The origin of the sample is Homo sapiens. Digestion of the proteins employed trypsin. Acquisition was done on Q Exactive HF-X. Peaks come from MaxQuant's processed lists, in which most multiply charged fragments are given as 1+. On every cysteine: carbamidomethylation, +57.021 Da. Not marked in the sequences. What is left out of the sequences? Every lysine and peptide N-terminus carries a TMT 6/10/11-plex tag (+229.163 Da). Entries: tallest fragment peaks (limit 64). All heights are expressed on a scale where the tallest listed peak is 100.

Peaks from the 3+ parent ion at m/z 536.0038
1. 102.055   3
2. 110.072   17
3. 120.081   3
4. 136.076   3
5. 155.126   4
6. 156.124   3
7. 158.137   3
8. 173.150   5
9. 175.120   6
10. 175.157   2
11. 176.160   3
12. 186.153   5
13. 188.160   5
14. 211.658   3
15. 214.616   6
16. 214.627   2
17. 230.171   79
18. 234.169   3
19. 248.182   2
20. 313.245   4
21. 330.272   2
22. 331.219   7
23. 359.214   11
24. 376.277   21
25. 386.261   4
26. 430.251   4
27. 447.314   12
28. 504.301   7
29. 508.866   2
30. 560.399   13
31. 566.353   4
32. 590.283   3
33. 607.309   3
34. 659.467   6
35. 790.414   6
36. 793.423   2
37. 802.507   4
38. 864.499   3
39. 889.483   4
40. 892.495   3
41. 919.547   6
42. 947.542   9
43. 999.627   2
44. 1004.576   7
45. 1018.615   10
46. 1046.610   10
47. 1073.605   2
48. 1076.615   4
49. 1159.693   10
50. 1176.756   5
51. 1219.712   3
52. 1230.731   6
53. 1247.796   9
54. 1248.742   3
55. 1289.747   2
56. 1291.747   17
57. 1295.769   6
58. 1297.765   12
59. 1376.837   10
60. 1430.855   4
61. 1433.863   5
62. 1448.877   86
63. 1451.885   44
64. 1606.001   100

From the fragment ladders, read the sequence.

The neutral mass of the precursor (m/z 536.0038, 3+) is 1604.990 Da.

From the C-terminus, the y series, with water plus one proton (19.018) as its origin:
y1 376.277: +357.259 = K(+229.16)
y2 447.314: +71.037 = A
y3 560.399: +113.085 = L/I
y4 659.467: +99.068 = V
y6 1176.756: +517.289 = tentatively C(+57.02) + K(+229.16), order unknown
y7 1247.796: +71.040 = A
Going from the last y ion to the whole peptide (MH+): 358.20 = E with the terminal +229.16

b ladder as read from the N-terminus, with a proton (1.007) as the base:
b1 359.214: +358.207 = E with the terminal +229.16
b2 430.251: +71.037 = A
b3 590.283: +160.032 = C(+57.02)
b4 947.542: +357.259 = K(+229.16)
b5 1046.610: +99.068 = V
b6 1159.693: +113.083 = L/I
b7 1230.731: +71.038 = A
Whole peptide (MH+, less water) minus the last b ion: 357.26 = K(+229.16)

The peptide matched here is EACKVLAK; its mass is calculated as 1604.989 Da. The steps do not tell L from I, so the letters chosen there are not shown by the ladders.

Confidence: near certain
Marked peaks:
102.055: imm(E)
230.171: whole tag
331.219: a1
359.214: b1
376.277: y1
430.251: b2
447.314: y2
508.866: y5^2
560.399: y3
590.283: b3
659.467: y4
919.547: a4
947.542: b4
1018.615: a5
1046.610: b5
1159.693: b6
1176.756: y6
1230.731: b7
1247.796: y7
1606.001: p